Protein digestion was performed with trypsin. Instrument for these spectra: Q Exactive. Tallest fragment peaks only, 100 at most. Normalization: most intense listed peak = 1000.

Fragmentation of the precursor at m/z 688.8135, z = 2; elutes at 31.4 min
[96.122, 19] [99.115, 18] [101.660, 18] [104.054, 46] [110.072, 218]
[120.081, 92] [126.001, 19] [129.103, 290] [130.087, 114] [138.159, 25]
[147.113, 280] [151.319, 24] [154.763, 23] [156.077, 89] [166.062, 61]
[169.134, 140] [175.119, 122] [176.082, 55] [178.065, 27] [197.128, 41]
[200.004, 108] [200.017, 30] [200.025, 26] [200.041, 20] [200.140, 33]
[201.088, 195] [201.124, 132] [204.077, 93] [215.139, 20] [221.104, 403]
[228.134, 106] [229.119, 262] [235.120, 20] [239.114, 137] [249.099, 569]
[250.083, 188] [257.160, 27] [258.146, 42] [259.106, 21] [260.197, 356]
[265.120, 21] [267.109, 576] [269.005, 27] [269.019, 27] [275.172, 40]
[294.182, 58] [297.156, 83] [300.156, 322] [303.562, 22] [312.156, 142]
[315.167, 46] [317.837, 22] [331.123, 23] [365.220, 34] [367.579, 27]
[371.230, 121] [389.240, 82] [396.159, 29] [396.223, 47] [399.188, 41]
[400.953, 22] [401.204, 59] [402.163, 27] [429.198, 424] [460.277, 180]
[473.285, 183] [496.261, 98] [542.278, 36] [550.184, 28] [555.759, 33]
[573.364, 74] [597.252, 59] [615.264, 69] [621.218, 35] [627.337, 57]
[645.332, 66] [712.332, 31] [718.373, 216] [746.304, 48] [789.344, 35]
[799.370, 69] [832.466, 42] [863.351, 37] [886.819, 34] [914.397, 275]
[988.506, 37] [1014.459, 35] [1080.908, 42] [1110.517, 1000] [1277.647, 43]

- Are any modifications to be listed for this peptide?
  No modifications to list.

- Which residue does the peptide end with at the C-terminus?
  K, that is, lysine.

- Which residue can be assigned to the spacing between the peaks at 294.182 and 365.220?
  Measured gap 71.038 versus residue mass 71.037: a match to alanine (A).

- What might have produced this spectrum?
  #1 EHPVDSSEMAFK (confidence 0.99)

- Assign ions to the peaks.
  147.113: y1, 294.182: y2, 365.220: y3, 496.261: y4, 712.332: y6, 799.370: y7, 914.397: y8, 1110.517: y10, 555.759: y10(2+), 267.109: b2, 129.103: y1-H2O, 130.087: y1-NH3, 249.099: b2-H2O, 863.351: b8-H2O, 239.114: a2, 312.156: internal PVD, 399.188: internal PVDS, 615.264: internal PVDSSE, 104.054: Imm-M, 110.072: Imm-H, 120.081: Imm-F

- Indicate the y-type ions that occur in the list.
  y1, y2, y3, y4, y6, y7, y8 and y10.

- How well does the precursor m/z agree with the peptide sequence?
  The theoretical value, m/z 688.8112, yields a relative error of +3.4 ppm.

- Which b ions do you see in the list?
  b2.

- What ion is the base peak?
  m/z 1110.517: y10, the last 10 residues (PVDSSEMAFK), charge 1+.